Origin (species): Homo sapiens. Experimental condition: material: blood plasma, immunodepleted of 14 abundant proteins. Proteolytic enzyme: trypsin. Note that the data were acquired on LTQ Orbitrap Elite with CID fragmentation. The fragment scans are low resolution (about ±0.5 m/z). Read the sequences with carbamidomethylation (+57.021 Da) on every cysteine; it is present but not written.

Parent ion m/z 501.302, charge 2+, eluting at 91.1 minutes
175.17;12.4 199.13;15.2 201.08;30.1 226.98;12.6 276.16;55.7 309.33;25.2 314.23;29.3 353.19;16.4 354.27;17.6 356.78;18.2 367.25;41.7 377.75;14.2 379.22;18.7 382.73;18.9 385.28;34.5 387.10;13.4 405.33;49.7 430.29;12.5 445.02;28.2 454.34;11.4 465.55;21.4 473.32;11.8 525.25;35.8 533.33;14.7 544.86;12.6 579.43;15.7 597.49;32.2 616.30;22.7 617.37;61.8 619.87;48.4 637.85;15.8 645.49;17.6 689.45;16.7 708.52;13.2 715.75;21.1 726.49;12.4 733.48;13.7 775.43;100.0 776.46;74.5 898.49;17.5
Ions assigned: {"y1 +R": 175.17, "y2 +T": 276.16, "y3 +E": 405.33, "y5 +LV": 617.37, "y5^2": 309.33, "y7 +SA": 775.43, "y8^2 +L": 445.02, "b3 +LLS": 314.23, "b4 +A": 385.28, "b6 +LV": 597.49, "b7 +E": 726.49, "b4-H2O": 367.25, "b6-H2O": 579.43, "b7-H2O": 708.52, "a2": 199.13}
Hits:
1. LLSALVETR, 99%
Mods: none; Explained intensity: 50%; Bond coverage: 7 of 8; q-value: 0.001; Protein: Alpha-1-antichymotrypsin (SERPINA3, P01011); Location: 382-390; Precursor neutral mass: 1000.589 Da; Termini: one end was not made by the enzyme; Residues whose order the peaks leave open: L5-V6